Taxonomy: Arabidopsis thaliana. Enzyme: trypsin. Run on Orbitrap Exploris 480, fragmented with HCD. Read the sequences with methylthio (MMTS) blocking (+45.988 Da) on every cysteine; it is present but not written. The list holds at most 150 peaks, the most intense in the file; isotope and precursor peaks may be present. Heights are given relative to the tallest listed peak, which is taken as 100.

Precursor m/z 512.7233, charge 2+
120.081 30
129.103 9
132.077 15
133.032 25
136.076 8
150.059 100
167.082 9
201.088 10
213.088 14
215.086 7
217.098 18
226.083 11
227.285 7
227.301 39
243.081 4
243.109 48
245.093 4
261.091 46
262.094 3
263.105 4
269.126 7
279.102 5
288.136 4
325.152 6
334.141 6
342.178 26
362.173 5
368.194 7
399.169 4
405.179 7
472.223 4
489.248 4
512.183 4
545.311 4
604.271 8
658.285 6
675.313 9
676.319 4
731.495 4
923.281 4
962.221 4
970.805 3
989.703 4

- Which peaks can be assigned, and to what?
  * 150.059 = y1 +M
* 279.102 = y2 +E
* 243.109 = b2 +NQ
* 342.178 = b3 +V
* 489.248 = b4 +F
* 604.271 = b5 +D
* 675.313 = b6 +A
* 261.091 = y2-18
* 226.083 = b2-17
* 325.152 = b3-17
* 472.223 = b4-17
* 658.285 = b6-17
* 201.088 = int. AE
* 263.105 = int. FD
* 334.141 = int. FDA
* 362.173 = int. VFD
* 405.179 = int. FDAA
* 120.081 = Imm-F
* 262.094 = y2-18+i
* 676.319 = b6+i

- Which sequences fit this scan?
  * NQVFDAAEM, probability 99%

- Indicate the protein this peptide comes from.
  AAA-ATPase At2g18193 (At2g18193, Q8GW96), residues 72 to 80 (shared; other genes: 4).

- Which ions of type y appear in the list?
  y1 and y2.